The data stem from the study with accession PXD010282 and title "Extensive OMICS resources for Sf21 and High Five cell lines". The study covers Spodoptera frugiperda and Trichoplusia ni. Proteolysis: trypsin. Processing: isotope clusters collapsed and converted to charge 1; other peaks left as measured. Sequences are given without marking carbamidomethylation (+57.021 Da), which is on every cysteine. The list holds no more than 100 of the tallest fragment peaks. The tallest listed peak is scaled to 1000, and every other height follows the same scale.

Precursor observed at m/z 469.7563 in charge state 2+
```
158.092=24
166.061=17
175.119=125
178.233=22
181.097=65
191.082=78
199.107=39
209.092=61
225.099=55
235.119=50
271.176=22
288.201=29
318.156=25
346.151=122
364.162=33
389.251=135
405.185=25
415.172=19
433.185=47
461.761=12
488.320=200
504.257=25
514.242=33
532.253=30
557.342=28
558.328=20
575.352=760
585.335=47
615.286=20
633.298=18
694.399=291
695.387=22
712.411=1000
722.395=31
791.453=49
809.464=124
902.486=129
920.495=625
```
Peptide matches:
1. EPHSVTLR (0.99)
Mass error: -0.1 ppm; Measured neutral mass: 937.498 Da
Peak annotations: y1 175.119, y2 288.201, y3 389.251, y4 488.320, y5 575.352, y6 712.411, y7 809.464, b3 364.162, y1-NH3 158.092, y2-NH3 271.176, y5-H2O 557.342, y5-NH3 558.328, y6-H2O 694.399, y6-NH3 695.387, y7-H2O 791.453, b2-H2O 209.092, b3-H2O 346.151, b4-H2O 433.185, b5-H2O 532.253, b6-H2O 633.298, a2 199.107, internal HS 225.099, internal PH 235.119